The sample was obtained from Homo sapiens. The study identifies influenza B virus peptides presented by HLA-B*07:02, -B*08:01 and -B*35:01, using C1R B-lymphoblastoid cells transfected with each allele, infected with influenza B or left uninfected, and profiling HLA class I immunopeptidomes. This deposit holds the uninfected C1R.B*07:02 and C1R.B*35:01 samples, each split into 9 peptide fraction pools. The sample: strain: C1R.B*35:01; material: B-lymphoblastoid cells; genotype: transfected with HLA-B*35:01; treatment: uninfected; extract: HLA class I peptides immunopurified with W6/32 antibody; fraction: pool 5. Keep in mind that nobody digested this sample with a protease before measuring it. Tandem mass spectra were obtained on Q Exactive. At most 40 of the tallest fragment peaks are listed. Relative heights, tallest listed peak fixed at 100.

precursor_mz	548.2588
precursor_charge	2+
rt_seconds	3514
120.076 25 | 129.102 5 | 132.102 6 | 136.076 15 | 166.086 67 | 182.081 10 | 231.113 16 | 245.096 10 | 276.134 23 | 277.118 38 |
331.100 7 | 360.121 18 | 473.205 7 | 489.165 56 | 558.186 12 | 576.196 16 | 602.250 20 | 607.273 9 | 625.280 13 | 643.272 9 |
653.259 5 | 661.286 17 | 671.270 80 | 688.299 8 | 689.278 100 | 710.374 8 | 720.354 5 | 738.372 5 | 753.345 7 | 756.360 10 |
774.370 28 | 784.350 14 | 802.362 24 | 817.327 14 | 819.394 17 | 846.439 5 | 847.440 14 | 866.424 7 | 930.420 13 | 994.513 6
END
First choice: IPM[Oxidation]DESLQF (prob. 0.98)
Formula: C48H74N10O17S; Calculated monoisotopic mass: 1094.4954 Da; Precursor error: +7.0 ppm; Order taken from the database: I1-D4
Annotation: 689.28 = b6; 671.27 = b6-H2O; 166.09 = y1; 489.17 = int(PM[Oxidation]DE); 277.12 = y2-NH3; 774.37 = a7; 802.36 = b7; 276.13 = y2-H2O; 602.25 = b5; 360.12 = int(PM[Oxidation]D); 661.29 = a6; 576.20 = int(PM[Oxidation]DES); 784.35 = b7-H2O; 930.42 = b8; 625.28 = b6-CH4SO; 245.10 = int(PM[Oxidation]); 866.42 = b8-CH4SO; 473.21 = b4